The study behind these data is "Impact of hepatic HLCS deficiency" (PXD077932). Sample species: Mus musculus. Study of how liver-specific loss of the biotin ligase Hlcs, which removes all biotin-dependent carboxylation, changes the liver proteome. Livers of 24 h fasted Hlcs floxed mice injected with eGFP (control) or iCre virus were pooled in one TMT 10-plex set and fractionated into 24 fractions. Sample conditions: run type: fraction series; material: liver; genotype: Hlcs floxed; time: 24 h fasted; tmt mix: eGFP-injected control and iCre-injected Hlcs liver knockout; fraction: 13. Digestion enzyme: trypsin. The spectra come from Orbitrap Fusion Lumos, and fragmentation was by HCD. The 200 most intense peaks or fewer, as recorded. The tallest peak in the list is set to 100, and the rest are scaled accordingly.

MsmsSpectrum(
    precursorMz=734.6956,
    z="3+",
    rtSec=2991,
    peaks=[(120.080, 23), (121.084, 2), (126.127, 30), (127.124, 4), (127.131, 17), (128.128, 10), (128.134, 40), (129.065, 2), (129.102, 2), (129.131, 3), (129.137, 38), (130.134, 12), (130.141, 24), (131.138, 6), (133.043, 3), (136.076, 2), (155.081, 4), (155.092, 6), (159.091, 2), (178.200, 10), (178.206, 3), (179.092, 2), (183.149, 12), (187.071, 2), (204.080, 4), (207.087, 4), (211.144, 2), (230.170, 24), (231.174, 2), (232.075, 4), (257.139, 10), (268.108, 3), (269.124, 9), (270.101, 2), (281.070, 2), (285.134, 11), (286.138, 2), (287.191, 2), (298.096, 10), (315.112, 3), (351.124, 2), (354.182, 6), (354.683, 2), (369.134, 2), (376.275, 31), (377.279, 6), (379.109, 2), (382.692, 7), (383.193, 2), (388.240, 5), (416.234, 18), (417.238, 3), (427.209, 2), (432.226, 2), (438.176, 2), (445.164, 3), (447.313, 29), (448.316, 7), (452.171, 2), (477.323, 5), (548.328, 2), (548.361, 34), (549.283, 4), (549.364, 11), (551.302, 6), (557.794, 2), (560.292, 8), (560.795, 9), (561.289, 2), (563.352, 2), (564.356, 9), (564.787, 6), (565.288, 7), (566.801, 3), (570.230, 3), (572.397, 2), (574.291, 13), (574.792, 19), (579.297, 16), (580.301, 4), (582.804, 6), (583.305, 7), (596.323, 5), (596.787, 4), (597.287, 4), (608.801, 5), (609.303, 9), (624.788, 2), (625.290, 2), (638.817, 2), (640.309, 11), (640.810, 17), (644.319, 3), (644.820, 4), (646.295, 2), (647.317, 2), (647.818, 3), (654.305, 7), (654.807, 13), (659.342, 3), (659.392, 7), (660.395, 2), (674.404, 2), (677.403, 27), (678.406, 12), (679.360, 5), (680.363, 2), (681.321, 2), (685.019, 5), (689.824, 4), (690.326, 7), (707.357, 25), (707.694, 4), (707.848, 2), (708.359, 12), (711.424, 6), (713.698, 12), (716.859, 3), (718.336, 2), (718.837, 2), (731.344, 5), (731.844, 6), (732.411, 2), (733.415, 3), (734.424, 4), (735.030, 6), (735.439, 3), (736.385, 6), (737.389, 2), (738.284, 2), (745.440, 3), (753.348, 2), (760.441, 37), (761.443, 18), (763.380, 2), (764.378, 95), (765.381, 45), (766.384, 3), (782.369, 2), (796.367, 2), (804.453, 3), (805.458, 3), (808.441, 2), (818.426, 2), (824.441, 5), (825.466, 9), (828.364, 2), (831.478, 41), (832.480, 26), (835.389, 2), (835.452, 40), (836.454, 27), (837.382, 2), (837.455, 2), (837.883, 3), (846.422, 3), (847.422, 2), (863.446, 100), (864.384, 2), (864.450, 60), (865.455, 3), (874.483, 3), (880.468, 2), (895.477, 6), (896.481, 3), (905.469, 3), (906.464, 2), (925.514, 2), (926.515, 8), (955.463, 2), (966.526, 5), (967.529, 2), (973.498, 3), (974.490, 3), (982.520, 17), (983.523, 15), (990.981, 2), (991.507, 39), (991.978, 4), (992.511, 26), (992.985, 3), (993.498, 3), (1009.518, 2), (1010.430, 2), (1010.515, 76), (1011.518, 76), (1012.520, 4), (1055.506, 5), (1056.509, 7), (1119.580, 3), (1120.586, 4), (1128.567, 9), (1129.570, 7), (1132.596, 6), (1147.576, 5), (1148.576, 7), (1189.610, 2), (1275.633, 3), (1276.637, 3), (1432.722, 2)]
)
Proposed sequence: [TMT6plex]-GEYQGVFHC[Carbamidomethyl]AM[Oxidation]ETAK[TMT6plex]
How sure: 0.99
Chemical formula: C90[13C]8H150N22[15N]2O29S2
Monoisotopic mass: 2201.0651 Da
Precursor error: -0.1 ppm
Bond coverage: 14 of 14
Protein match: Mitochondrial dicarboxylate carrier (Slc25a10, Q9QZD8)
Position in protein: 231-245
Fragment ions: 863.446 b6+, 764.378 b5+, 1010.515 b7+, 1011.518 b7+ 13C, 864.450 b6+ 13C, 765.381 b5+ 13C, 831.478 y6-CH4SO+, 128.134 tag reporter, 835.452 a6+, 991.507 y7-CH4SO+, 129.137 tag reporter, 760.441 y5-CH4SO+, 548.361 y3+, 376.275 y1+, 126.127 tag reporter, 447.313 y2+, 677.403 y4+, 836.454 a6+ 13C, 832.480 y6-CH4SO+ 13C, 992.511 y7-CH4SO+ 13C, 707.357 b4+, 130.141 tag reporter, 230.170 tag ion, 120.080 F immonium, 416.234 b2+, 761.443 y5-CH4SO+ 13C, 127.131 tag reporter, 982.520 a7+, 579.297 b3+, 983.523 a7+ 13C, 574.291 b8++, 708.359 b4+ 13C, 130.134 tag reporter, 678.406 y4+ 13C, 549.364 y3+ 13C, 285.134 int. FH, 298.096 int. HC[Carbamidomethyl], 128.128 tag reporter, 257.139 int. FH-CO, 1128.567 y8-CH4SO+, 1129.570 y8-CH4SO+ 13C, 659.392 y4-H2O+, 448.316 y2+ 13C, 690.326 b4-NH3+, 565.288 b8-H2O++, 1148.576 b8+ 13C, 654.305 b9++, 895.477 y6+, 377.279 y1+ 13C, 736.385 a5+, 131.138 tag reporter, 564.787 y8-CH4SO++, 551.302 a3+, 679.360 a4+, 1055.506 y7+, 1147.576 b8+, 824.441 y5+, 388.240 a2+, 689.824 b10++, 596.787 y8++, 127.124 tag reporter, 580.301 b3+ 13C, 204.080 int. C[Carbamidomethyl]A-CO, 1012.520 b7+ 13C2, 232.075 int. C[Carbamidomethyl]A, 1120.586 a8+ 13C, 597.287 y8++ 13C, 1119.580 a8+, 846.422 b6-NH3+, 445.164 int. FHC[Carbamidomethyl], 766.384 b5+ 13C2, 417.238 b2+ 13C, 865.455 b6+ 13C2, 1275.633 y9-CH4SO+, 1276.637 y9-CH4SO+ 13C, 133.043 C(cam) immonium, 896.481 y6+ 13C, 129.131 tag reporter, 680.363 a4+ 13C, 287.191 b1+, 136.076 Y immonium, 231.174 tag ion 13C, 737.389 a5+ 13C, 379.109 int. C[Carbamidomethyl]AM[Oxidation], 847.422 b6-NH3+ 13C, 660.395 y4-H2O+ 13C, 270.101 int. HC[Carbamidomethyl]-CO, 432.226 int. QGVF, 369.134 int. HC[Carbamidomethyl]A, 286.138 int. FH 13C, 121.084 F immonium 13C, 837.455 a6+ 13C2